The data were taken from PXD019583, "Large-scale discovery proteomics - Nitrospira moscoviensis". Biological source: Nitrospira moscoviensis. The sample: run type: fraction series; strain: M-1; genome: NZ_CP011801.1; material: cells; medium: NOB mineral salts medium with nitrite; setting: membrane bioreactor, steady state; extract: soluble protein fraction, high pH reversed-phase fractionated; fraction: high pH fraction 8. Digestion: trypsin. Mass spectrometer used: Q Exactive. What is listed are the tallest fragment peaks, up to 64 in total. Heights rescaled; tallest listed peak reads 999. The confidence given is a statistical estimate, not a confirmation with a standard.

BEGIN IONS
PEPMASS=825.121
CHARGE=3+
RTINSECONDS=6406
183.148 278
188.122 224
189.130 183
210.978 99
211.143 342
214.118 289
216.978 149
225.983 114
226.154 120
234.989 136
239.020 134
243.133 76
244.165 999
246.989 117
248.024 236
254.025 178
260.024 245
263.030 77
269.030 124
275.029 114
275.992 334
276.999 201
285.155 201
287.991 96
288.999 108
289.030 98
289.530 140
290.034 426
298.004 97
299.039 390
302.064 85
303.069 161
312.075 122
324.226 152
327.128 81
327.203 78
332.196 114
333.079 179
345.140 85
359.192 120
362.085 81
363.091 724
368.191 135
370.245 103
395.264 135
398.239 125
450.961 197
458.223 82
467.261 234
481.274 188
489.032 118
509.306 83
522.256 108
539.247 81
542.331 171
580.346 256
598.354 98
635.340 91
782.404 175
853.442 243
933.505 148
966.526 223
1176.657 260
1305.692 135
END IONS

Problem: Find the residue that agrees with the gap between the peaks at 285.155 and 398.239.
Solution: Gap 113.084: leucine or isoleucine (L/I), residue mass 113.084.

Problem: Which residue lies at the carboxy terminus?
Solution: Lysine, written K.

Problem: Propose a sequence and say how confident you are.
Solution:
1. AAAALTVIGDTAIEPLIAFLYDPK (99%)

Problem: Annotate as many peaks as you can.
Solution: 214.118: b3; 226.154: y2-H2O; 244.165: y2; 285.155: b4; 324.226: int. PLI; 327.203: int. AAAL; 332.196: int. IAF; 345.140: int. GDTA; 359.192: y3; 370.245: a5; 395.264: int. PLIA; 398.239: b5; 481.274: b6-H2O; 522.256: y4; 539.247: int. FLYD; 542.331: int. PLIAF; 580.346: b7-H2O; 598.354: b7; 635.340: y5; 782.404: y6; 853.442: y7; 966.526: y8; 1176.657: y10; 1305.692: y11